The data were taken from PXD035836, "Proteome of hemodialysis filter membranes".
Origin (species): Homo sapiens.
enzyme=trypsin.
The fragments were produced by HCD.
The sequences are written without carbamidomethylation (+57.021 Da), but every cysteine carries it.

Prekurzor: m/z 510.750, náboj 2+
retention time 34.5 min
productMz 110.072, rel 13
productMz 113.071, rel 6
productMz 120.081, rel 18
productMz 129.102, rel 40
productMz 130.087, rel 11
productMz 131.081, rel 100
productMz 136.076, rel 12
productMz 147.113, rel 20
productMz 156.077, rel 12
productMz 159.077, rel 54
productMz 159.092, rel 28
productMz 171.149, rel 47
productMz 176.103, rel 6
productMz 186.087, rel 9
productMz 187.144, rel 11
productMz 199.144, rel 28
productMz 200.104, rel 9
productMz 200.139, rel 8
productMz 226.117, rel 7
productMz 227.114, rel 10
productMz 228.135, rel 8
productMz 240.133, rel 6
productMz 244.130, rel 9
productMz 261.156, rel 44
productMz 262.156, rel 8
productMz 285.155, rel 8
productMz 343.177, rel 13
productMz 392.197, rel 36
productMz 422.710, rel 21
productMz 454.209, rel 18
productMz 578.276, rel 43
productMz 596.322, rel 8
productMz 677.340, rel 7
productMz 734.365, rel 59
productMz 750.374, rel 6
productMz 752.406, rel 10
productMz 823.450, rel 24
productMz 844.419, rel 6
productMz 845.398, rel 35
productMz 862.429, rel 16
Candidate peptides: {"SAQGVWMNK": "near certain"}
Formula: C44H69N13O13S | Intensity explained: 65%
Peak labels:
129.102	y1-H2O
130.087	y1-NH3
131.081	a2
147.113	y1
159.077	b2
159.092	W immonium
186.087	int(QG)
200.104	int(AQ)
244.130	y2-NH3
261.156	y2
285.155	int(QGV)
343.177	int(GVW)
392.197	y3
578.276	y4
677.340	y5
734.365	y6
845.398	y7-NH3
862.429	y7